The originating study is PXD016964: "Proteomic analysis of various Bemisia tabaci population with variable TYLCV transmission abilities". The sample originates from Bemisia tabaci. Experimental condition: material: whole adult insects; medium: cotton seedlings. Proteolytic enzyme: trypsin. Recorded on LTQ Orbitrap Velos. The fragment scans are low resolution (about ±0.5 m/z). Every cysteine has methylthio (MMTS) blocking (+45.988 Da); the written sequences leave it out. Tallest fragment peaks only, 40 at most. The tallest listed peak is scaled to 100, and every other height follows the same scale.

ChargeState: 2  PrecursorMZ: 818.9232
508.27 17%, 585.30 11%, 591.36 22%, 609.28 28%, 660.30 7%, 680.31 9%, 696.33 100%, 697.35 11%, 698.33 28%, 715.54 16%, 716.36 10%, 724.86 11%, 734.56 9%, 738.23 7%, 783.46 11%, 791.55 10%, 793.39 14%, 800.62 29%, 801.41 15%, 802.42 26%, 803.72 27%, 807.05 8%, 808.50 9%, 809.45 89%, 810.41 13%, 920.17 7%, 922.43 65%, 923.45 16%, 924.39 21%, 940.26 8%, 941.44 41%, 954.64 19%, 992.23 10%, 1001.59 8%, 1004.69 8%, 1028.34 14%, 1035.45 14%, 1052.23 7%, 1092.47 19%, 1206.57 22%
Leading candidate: GMLENGLLLSTFADR (very high, 99%)
PTMs: none
Elemental formula: C71H117N19O23S
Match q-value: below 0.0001
From protein: Succinate dehydrogenase assembly factor 2, mitochondrial (BEMITA_LOCUS8052, A0A9P0F5S4)
Protein positions: 70-84
Taxon: Bemisia tabaci
Neutral mass: 1635.832 Da
Residues whose order the peaks leave open: G1-M2, L3-E4, F12-R15
Peak annotations:
mz,ion
696.33,y6
809.45,y7
922.43,y8
941.44,b9
609.28,y5
698.33,b7-NH3
1206.57,y11
924.39,b9-NH3
1092.47,y10
508.27,y4
1028.34,b10
1035.45,y9
810.41,y7 iso1
724.86,y13 2+
585.30,b6-NH3